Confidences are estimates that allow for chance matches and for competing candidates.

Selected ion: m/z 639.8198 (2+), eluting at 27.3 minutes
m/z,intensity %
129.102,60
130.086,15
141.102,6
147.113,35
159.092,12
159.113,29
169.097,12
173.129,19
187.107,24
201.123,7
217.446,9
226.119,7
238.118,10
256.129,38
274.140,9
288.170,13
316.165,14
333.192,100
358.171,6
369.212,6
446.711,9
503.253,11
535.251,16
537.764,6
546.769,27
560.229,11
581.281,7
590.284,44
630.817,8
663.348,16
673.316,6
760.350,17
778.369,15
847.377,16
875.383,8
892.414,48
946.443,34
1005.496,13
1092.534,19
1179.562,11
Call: VSSINDKSDWK (confident, 99%)
Modified residues: none | Formula: C55H87N15O20 | Calculated monoisotopic mass: 1277.6252 Da | Precursor error: -0.1 ppm | Explained intensity: 88% | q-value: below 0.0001 | From protein: Unconventional myosin-Ic (Myo1c, Q9WTI7) | Protein's organism: Mus musculus | Neutral mass: 1277.625 Da | Residues the ladder does not order: S8-D9
Fragment annotation:
  333.192 y2
  129.102 y1-18
  892.414 y7
  590.284 y10^2
  256.129 b3-18
  147.113 y1
  946.443 b9
  159.113 a2
  546.769 y9^2
  187.107 b2
  173.129 int. SI-28
  1092.534 y9
  663.348 y5
  535.251 y4
  778.369 y6
  130.086 y1-17
  316.165 y2-17
  1005.496 y8
  169.097 b2-18
  159.092 immonium W
  1179.562 y10
  503.253 y8^2
  274.140 b3
  446.711 y7^2
  875.383 y7-17
  630.817 precursor-18^2
  581.281 y10-18^2
  201.123 int. SI
  369.212 b4-18
  358.171 int. NDK
  537.764 y9-18^2

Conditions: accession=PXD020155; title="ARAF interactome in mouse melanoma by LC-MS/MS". The sample was taken from Mus musculus. Recorded for this sample: strain: NRAS-mutated mouse melanoma cells; material: cultured melanoma cells; medium: HAM F-12 with 10% fetal bovine serum; extract: anti-ARAF immunoprecipitation, on-bead tryptic digest. Cleaved with trypsin. Precursors were fragmented using HCD; instrument: Q Exactive HF-X.